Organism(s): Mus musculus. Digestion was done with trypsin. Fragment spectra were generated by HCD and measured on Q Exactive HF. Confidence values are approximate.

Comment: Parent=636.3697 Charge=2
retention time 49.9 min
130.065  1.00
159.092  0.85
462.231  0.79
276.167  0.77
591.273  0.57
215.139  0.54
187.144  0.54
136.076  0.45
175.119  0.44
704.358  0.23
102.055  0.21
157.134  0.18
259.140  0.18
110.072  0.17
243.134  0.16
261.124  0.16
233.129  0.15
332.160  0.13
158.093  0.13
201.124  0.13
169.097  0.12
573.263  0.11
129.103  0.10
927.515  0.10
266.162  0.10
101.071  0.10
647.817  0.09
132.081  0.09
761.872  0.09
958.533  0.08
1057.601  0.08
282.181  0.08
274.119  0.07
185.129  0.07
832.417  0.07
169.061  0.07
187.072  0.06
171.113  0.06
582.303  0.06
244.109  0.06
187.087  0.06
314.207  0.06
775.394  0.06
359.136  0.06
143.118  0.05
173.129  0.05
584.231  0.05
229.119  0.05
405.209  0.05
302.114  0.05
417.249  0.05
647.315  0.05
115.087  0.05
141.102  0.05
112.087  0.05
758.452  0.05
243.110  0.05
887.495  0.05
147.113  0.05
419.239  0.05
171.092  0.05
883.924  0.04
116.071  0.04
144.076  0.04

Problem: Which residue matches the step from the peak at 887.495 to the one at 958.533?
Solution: A residue mass of 71.037, that of alanine (A), matches the observed gap of 71.038.

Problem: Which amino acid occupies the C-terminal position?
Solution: Arginine (R)

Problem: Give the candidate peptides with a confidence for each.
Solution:
#1 TIVAETLQQIR (99%)

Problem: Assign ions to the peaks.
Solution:
- imm. Q, 101.071
- imm. E, 102.055
- imm. R-NH3, 112.087
- y1-NH3, 158.093
- y1, 175.119
- a2, 187.144
- b2, 215.139
- b3, 314.207
- y6, 758.452
- y7, 887.495
- y8, 958.533
- y9, 1057.601

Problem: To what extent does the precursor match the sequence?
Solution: That is an error of +0.3 ppm, since the calculated m/z is 636.3695.

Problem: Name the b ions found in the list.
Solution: b2 and b3.